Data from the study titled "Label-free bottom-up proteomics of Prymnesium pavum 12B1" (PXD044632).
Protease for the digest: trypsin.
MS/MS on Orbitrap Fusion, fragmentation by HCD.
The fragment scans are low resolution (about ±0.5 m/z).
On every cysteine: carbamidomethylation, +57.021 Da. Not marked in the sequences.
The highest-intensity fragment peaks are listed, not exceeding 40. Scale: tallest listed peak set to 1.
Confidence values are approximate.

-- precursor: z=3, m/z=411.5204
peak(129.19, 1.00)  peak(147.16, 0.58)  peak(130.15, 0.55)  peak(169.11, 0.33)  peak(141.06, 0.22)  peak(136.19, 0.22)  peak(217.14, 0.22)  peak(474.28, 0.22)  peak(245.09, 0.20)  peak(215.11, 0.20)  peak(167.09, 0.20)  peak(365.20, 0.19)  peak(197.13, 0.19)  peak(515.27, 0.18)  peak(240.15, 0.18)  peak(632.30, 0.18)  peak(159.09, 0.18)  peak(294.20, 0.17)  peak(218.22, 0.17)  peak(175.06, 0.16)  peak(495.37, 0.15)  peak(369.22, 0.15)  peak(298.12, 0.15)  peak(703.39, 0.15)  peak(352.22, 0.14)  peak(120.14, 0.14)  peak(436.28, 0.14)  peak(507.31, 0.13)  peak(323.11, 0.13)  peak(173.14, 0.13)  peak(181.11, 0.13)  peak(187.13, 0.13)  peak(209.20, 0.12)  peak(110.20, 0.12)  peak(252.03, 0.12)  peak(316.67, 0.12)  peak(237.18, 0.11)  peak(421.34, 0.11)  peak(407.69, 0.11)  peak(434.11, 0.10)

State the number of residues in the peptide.
Its length is 11 residues.

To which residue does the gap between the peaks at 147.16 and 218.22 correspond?
Observed 71.06, residue mass 71.04, matched to alanine (A).

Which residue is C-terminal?
Lysine [K].

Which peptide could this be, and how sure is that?
EGVDEAHNYAK (99%)

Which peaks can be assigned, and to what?
110.20 = H immonium, 129.19 = y1-H2O, 136.19 = Y immonium, 147.16 = y1, 159.09 = a2, 169.11 = b2-H2O, 187.13 = b2, 218.22 = y2, 316.67 = y5++ or y8+++, 352.22 = y6++, 474.28 = y8++, 495.37 = y4, 632.30 = y5, 703.39 = y6